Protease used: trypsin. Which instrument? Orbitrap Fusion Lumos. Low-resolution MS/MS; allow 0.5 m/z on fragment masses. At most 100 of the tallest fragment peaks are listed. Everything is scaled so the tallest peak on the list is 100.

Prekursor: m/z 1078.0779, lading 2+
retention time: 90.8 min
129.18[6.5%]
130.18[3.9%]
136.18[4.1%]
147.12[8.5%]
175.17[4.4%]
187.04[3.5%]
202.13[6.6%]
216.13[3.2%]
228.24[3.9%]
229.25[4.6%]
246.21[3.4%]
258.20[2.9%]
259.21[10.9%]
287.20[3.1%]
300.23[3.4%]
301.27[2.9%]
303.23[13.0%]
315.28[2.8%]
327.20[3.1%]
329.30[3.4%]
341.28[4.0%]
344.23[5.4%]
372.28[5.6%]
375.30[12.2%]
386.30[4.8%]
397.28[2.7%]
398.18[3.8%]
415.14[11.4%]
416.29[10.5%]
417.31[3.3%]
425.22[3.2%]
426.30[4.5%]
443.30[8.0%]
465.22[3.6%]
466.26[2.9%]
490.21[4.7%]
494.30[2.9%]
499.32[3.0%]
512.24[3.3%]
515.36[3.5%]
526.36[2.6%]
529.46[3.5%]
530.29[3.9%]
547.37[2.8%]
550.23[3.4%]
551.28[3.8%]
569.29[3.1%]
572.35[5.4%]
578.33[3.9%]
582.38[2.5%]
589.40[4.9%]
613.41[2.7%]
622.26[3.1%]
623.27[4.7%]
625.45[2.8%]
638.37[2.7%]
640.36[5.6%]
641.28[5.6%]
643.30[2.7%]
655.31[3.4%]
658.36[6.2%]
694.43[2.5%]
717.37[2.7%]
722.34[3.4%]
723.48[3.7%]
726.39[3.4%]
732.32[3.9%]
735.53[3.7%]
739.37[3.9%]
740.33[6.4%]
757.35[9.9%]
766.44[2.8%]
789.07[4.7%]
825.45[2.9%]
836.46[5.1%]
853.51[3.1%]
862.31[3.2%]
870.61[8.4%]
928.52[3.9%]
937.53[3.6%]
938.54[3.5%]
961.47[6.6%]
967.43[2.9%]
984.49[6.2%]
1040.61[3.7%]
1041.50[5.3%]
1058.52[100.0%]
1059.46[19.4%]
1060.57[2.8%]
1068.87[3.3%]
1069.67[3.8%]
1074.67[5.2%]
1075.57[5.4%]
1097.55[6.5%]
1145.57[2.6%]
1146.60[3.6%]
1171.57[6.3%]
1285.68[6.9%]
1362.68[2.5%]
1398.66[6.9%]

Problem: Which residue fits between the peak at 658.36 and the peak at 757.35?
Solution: Gap 98.99: valine (V), residue mass 99.07.

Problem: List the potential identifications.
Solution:
  NSGLASQVINIPPFQVDLSR - very high

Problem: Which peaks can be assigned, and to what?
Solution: 175.17: y1; 375.30: y3; 490.21: y4; 589.40: y5; 717.37: y6; 961.47: y8; 1058.52: y9; 1171.57: y10; 1285.68: y11; 202.13: b2; 259.21: b3; 372.28: b4; 443.30: b5; 530.29: b6; 658.36: b7; 757.35: b8; 870.61: b9; 984.49: b10; 1097.55: b11; 572.35: y5-17; 1040.61: y9-18; 1041.50: y9-17; 425.22: b5-18; 426.30: b5-17; 512.24: b6-18; 640.36: b7-18; 641.28: b7-17; 739.37: b8-18; 740.33: b8-17; 853.51: b9-17; 967.43: b10-17; 344.23: a4; 415.14: a5; 1059.46: y9 13C

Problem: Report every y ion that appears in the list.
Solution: y1, y3, y4, y5, y6, y8, y9, y10 and y11.

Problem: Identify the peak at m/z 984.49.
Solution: The peak at m/z 984.49 comes from b10, that is, the first 10 residues (NSGLASQVIN), charge 1+.